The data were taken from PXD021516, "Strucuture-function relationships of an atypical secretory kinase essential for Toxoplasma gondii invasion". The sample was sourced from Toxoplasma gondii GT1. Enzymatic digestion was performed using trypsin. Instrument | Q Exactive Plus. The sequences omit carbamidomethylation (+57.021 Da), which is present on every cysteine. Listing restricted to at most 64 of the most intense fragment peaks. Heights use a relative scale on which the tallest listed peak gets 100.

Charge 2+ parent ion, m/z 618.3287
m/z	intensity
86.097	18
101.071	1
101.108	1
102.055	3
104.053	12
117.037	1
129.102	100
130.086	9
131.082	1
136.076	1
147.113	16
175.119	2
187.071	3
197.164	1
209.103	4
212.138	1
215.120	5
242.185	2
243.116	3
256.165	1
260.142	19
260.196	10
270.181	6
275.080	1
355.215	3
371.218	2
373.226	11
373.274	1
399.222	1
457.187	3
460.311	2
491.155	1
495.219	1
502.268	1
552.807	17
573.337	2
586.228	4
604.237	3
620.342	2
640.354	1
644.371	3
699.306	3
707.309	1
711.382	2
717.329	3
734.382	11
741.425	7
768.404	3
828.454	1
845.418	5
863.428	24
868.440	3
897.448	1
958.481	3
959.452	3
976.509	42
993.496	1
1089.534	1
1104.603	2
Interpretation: MKIENCSIIK (very high)
Formula: C52H94N14O16S2 | Calculated monoisotopic mass: 1234.6414 Da | Matched intensity: 80% | Bond coverage: 8 of 9 | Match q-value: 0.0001 | Neutral mass: 1234.643 Da | Order taken from the database: S7-I8
Matched peaks: y1-H2O (129.102), y8 (976.509), y7 (863.428), b2 (260.142), Imm-L/I (86.097), y9(2+) (552.807), y1 (147.113), Imm-M (104.053), b3 (373.226), y6 (734.382), y2 (260.196), y1-NH3 (130.086), y7-H2O (845.418), b2-NH3 (243.116), b3-H2O (355.215), Imm-E (102.055), y4 (460.311), y9 (1104.603), y2-H2O (242.185), y5 (620.342), int. NC (275.080), b4 (502.268), b9 (1089.534), int. ENCS (491.155), Imm-K (101.108)